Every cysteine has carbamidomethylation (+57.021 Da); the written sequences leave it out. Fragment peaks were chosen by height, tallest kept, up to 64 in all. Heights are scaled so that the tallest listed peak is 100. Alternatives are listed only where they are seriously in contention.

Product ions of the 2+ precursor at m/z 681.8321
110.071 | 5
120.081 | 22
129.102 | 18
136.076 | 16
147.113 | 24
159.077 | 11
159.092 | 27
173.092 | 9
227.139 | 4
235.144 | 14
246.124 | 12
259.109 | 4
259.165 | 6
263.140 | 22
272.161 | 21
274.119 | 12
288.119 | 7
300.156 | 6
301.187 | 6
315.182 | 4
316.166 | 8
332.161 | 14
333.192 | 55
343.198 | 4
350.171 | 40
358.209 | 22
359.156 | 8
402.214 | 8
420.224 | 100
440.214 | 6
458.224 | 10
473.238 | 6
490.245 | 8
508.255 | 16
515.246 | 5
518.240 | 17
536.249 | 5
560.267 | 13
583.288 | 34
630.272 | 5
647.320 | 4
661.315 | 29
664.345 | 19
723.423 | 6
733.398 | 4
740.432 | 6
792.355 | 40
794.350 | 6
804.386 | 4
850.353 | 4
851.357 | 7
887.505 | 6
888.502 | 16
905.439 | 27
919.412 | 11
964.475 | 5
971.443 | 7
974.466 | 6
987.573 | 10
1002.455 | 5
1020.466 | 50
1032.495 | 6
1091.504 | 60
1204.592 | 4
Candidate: TGLADLMTSDGPGK [very high]
Mods: none
Chemical formula: C56H95N15O22S
Monoisotopic mass: 1361.6497 Da
Mass error: -0.0 ppm
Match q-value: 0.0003
Neutral mass: 1361.650 Da
Stretches of unproven order: T1-G2, P12-G13
Fragment annotation: 1091.50 = y11 | 1020.47 = y10 | 792.36 = y8 | 661.32 = y7 | 905.44 = y9 | 147.11 = y1 | 358.21 = y4 | 272.16 = b3 | 129.10 = y1-H2O | 560.27 = y6 | 159.08 = b2 | 458.22 = b5 | 301.19 = y3 | 440.21 = b5-H2O | 473.24 = y5 | 300.16 = internal LAD | 1002.46 = y10-H2O | 1204.59 = y12 | 343.20 = b4

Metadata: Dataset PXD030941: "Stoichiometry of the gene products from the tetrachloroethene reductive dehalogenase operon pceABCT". The enzyme used for digestion was trypsin. Acquisition was done on Orbitrap Exploris 480.